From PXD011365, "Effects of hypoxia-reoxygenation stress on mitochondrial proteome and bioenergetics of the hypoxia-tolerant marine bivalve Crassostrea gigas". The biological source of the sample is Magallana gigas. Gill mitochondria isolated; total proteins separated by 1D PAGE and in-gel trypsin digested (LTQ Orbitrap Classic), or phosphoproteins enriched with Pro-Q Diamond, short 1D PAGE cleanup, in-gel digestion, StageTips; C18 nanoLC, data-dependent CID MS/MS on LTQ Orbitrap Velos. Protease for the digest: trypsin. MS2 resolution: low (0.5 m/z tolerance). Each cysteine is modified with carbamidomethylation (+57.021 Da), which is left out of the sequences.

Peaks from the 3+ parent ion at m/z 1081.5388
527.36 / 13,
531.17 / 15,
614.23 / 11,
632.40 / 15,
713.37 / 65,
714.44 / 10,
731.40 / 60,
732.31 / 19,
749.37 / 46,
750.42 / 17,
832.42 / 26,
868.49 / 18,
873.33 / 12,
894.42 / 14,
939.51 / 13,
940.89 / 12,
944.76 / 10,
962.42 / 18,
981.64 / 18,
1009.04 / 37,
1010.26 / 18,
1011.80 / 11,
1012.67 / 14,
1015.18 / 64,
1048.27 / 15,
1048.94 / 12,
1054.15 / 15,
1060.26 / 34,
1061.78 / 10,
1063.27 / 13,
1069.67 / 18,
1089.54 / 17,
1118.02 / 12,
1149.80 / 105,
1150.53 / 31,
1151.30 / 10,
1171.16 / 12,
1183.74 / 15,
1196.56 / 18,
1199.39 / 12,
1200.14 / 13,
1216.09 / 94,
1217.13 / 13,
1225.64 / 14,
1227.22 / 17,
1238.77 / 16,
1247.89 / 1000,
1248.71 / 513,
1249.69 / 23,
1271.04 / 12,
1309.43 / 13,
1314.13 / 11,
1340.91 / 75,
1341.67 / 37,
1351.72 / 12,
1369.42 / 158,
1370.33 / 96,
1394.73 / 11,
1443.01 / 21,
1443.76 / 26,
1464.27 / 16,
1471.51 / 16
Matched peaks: y23^2 (1149.80); y25^2 (1247.89); y25^3 (832.42); y26^2 (1340.91); y27^2 (1369.42); y28^2 (1443.01); y30^3 (1015.18); b7 (749.37); y7-18 (713.37); y7-18 M+1 (714.44); b7 M+1 (750.42)
Sequence: VTTGFGWPVGM(+15.99)ATLADEVGIDVAAHVAEDLGK
Certainty: 90%
Molecular formula: C144H224N36O47S | Theoretical neutral mass: 3241.5965 Da | Precursor error: -0.6 ppm | Cleavages seen: 6 of 31 | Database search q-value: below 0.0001